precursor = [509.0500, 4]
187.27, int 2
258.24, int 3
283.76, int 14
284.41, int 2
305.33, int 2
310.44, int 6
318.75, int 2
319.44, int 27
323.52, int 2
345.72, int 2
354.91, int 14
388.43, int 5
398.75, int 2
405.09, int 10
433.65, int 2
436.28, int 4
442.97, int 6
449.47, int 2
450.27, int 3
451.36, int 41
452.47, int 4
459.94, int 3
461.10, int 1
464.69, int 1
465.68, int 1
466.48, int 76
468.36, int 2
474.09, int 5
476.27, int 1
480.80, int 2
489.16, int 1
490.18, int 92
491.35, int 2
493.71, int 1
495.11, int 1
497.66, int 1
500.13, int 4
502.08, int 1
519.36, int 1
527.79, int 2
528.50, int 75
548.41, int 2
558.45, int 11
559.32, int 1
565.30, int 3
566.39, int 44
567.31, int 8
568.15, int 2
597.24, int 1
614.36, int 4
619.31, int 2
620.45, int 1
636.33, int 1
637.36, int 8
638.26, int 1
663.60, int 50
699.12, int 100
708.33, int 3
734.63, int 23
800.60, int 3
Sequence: (+304.21)-RHEQFIPIAADK(+304.21)
ID confidence: 99%
Not ruled out: none
PTMs: a TMTpro tag on the N-terminus and a TMTpro tag on K12; Protein match: Protein PRRC2C (PRRC2C, Q9Y520); Taxon: Homo sapiens; Residues the ladder does not order: R1-I6
What each peak is: 283.76: y2++; 319.44: y3++; 354.91: y4++; 405.09: b7+++; 451.36: y1; 452.47: y1 isotope; 459.94: y6++; 466.48: b9+++; 490.18: b10+++; 528.50: b11+++; 548.41: y2-H2O; 558.45: b6++; 566.39: y2; 567.31: y2 isotope; 637.36: y3; 638.26: y3 isotope; 663.60: b8++; 699.12: b9++; 708.33: y4; 734.63: b10++

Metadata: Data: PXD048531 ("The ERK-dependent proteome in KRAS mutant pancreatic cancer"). Organism(s): Homo sapiens. Cleavage enzyme: trypsin. Instrument = Orbitrap Fusion Lumos; fragmentation = CID. Fragment masses are of low resolution, good to about 0.5 m/z.